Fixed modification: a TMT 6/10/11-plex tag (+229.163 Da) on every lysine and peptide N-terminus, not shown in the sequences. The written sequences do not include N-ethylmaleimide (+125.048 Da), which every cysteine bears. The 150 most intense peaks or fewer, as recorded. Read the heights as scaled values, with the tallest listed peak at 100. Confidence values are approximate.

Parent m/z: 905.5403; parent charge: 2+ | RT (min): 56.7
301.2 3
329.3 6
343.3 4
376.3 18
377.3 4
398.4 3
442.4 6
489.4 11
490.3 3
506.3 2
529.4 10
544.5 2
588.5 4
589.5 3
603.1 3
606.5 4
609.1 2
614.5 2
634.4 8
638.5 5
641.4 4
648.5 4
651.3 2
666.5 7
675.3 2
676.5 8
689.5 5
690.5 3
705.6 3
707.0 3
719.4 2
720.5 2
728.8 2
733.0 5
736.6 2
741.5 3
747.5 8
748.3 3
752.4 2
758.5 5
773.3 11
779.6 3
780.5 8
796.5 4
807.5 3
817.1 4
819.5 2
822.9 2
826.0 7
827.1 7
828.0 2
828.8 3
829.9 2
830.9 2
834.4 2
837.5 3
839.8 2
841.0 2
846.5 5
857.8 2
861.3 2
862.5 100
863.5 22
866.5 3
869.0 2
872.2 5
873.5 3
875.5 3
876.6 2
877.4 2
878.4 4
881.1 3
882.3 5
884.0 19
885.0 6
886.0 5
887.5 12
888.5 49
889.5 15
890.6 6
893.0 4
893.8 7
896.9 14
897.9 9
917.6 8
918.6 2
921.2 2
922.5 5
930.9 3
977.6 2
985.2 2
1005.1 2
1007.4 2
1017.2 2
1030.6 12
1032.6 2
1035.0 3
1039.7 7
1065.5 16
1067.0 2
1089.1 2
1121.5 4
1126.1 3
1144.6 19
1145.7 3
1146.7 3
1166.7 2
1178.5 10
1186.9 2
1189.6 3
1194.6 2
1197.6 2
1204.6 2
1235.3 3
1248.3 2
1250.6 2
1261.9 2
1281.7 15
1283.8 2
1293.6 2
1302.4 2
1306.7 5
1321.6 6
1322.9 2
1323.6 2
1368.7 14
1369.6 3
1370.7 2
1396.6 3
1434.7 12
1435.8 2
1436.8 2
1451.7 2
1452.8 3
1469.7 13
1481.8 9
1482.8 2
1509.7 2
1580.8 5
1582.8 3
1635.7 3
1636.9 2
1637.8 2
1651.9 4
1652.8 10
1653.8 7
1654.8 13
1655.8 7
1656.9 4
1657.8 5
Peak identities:
301.2	a1
329.3	b1
376.3	y1
377.3	y1 isotope
442.4	b2
489.4	y2
490.3	y2 isotope
529.4	b3
588.5	y3
638.5	a4
648.5	b4-H2O
666.5	b4
689.5	y4
690.5	y4 isotope
780.5	b5
875.5	b6-H2O
896.9	precursor-H2O^2
917.6	y5
918.6	y5 isotope
1030.6	y6
1121.5	b7
1144.6	y7
1145.7	y7 isotope
1281.7	y8
1321.6	b9
1368.7	y9
1369.6	y9 isotope
1434.7	b10
1435.8	b10 isotope
1481.8	y10
1482.8	y10 isotope
Ranking:
  VLSHNLCTVLK (99%)
Modified residues: only the fixed ones | Chemical formula: C76[13C]8H142N18[15N]2O21S | Calculated mass: 1809.0588 Da | Precursor mass error: +4.0 ppm | Intensity explained: 26% | Bonds covered: 10 of 10 | From protein: Switch-associated protein 70 (Swap70, Q6A028) | Position in protein: 34-44 | Residues the ladder does not order: none

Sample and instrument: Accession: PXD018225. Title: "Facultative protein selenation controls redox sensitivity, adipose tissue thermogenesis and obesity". Sample organism: Mus musculus. enzyme=trypsin. For these measurements the instrument was LTQ Orbitrap Velos and fragmentation was done by CID. Fragment m/z values are accurate only to about 0.5.